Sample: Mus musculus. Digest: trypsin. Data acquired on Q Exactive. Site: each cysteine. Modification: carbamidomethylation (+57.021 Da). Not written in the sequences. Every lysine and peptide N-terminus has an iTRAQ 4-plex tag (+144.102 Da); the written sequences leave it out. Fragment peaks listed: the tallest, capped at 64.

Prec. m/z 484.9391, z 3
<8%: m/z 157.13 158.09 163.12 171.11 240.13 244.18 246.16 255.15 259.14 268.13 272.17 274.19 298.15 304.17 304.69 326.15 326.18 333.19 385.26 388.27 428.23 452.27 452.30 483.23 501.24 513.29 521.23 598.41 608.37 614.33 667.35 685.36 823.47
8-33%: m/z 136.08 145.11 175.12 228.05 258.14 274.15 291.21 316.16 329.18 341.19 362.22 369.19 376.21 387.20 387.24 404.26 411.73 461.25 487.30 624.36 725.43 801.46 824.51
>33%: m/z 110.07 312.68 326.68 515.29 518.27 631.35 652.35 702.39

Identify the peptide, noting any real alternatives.
ELQHVALGGAGTR [confident, 99%]

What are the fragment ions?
{"y(1)": 175.12, "y(3)": 333.19, "y(5)": 461.25, "y(6)": 518.27, "y(7)": 631.35, "y(8)": 702.39, "y(9)": 801.46, "b(1)": 274.15, "b(2)": 387.24, "b(3)": 515.29, "b(4)": 652.35, "b(4)^2": 326.68, "b(5)^2": 376.21, "b(6)^2": 411.73, "y(1)-17": 158.09, "y(2)-17": 259.14, "y(3)-17": 316.16, "y(4)-17": 387.20, "y(6)-17": 501.24, "y(7)-17": 614.33, "y(8)-17": 685.36, "a(1)": 246.16, "a(3)": 487.30, "a(4)": 624.36, "int(VA)": 171.11, "Imm-H": 110.07, "intact tag": 145.11}

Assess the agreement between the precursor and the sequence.
The mass error is -0.8 ppm, as the calculated m/z is 484.9395.

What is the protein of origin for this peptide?
Secretory carrier-associated membrane protein 3 (Scamp3, O35609), residues 121 to 133 (not unique: other genes encoding it, 1).

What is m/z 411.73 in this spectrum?
mz=411.73; ion=b(6)^2; description=the first 6 residues (ELQHVA), charge 2+

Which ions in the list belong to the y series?
y1, y3, y5, y6, y7, y8 and y9.